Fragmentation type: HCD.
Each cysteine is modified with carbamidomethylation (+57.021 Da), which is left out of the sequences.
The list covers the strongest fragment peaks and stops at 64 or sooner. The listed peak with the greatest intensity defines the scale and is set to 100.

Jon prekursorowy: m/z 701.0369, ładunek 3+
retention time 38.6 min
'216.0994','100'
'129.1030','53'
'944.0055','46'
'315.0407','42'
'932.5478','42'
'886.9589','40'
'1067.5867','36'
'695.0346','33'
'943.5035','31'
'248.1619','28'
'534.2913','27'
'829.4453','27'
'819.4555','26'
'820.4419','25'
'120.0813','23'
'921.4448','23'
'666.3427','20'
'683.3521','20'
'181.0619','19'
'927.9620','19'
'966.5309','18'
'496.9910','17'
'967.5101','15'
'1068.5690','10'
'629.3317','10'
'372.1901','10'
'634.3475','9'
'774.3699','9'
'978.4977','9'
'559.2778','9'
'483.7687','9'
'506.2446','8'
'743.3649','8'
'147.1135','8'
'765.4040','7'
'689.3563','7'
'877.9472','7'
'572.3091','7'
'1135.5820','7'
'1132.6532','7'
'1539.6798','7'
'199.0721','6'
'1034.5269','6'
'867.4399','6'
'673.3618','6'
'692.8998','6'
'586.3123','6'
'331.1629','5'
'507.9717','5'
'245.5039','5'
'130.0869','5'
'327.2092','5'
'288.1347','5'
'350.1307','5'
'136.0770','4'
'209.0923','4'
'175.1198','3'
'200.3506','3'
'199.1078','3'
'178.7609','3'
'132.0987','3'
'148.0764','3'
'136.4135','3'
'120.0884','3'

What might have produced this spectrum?
- SQIDKSDFITFGKKEETK [firm, 99%]

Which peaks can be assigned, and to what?
  216.0994 b2+
  129.1030 y1-H2O+
  944.0055 y16++ isotope
  886.9589 y15++
  1067.5867 y9+
  695.0346 p-H2O+++
  943.5035 y16++
  248.1619 y2+
  534.2913 y9++
  829.4453 y14++
  819.4555 y7+
  820.4419 y14-H2O++
  120.0813 imm(F)
  921.4448 b8+
  966.5309 y8+
  634.3475 y5+
  774.3699 b7+
  559.2778 b10-H2O++
  483.7687 y8++
  506.2446 y4+
  147.1135 y1+
  765.4040 y13++
  877.9472 y15-H2O++
  572.3091 b5+
  1135.5820 b10+
  199.0721 b2-NH3+
  1034.5269 b9+
  331.1629 int. DKS
  130.0869 y1-NH3+

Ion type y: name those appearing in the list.
y1, y2, y4, y5, y7, y8, y9, y13, y14, y15 and y16.

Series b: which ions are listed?
b2, b5, b7, b8, b9 and b10.